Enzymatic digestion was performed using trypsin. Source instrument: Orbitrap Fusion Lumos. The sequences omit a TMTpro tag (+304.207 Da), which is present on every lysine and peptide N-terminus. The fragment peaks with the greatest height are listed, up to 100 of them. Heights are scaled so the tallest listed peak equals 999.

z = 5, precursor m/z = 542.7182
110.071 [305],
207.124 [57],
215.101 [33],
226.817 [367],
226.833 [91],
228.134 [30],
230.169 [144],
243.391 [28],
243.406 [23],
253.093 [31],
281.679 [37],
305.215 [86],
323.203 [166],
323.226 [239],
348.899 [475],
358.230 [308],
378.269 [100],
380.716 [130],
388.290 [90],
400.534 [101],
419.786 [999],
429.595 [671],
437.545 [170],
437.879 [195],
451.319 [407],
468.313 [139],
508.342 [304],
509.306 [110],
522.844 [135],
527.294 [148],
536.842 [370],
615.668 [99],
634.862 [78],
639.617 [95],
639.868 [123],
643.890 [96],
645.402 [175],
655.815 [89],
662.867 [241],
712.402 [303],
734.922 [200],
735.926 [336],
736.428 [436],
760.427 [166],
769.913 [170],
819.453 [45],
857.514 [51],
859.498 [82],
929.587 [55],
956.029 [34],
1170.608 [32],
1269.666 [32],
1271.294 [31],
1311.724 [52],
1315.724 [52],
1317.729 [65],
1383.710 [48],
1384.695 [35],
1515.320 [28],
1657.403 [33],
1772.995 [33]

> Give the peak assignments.
451.32  y1 +K
508.34  y2 +G
645.40  y3 +H
323.20  y3 2+
760.43  y4 +D
380.72  y4 2+
859.50  y5 +V
527.29  y7 2+ +GH
662.87  y10 2+ +GTI
712.40  y11 2+ +V
769.91  y12 2+ +N[Deamidated]
819.45  y13 2+ +V
419.79  b2 2+ +TK
468.31  b3 2+ +P
536.84  b4 2+ +H
358.23  b4 3+
643.89  b6 2+ +VN[Deamidated]
429.60  b6 3+
857.51  b11 2+
378.27  a1
215.10  internal VN[Deamidated]
253.09  internal DH
110.07  imm. H
305.22  cleaved tag

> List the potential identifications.
TKPHVN[Deamidated]VGTIGHVDHGK (confidence 98%)

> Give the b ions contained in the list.
b2, b3, b4, b6 and b11.

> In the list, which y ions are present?
y1, y2, y3, y4, y5, y7, y10, y11, y12 and y13.